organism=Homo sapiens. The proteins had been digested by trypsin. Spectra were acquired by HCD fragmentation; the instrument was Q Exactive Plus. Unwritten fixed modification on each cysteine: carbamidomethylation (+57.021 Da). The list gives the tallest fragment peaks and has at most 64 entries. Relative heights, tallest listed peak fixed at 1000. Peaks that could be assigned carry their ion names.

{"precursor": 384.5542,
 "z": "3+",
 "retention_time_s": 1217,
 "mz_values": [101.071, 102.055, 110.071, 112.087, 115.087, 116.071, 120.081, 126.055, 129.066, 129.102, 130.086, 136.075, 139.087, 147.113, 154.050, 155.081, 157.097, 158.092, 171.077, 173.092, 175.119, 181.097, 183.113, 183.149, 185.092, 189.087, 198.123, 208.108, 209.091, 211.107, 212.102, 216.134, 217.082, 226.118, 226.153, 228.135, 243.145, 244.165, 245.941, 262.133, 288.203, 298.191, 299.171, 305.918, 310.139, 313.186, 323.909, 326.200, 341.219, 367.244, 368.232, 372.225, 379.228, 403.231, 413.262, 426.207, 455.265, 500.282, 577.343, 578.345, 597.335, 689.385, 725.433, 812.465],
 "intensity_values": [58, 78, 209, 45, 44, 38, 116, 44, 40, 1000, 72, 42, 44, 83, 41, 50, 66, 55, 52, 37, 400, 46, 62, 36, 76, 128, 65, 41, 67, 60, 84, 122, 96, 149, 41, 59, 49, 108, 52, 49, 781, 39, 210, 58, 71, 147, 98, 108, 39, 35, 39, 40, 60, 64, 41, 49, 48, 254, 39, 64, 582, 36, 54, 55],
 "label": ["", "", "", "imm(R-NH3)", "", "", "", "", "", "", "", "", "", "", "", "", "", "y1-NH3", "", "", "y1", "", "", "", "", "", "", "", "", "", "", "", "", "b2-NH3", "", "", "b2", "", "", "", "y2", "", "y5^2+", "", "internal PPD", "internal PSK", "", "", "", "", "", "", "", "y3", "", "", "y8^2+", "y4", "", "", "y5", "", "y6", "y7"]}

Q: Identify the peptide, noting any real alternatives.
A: KNPSKPPDLR [90%]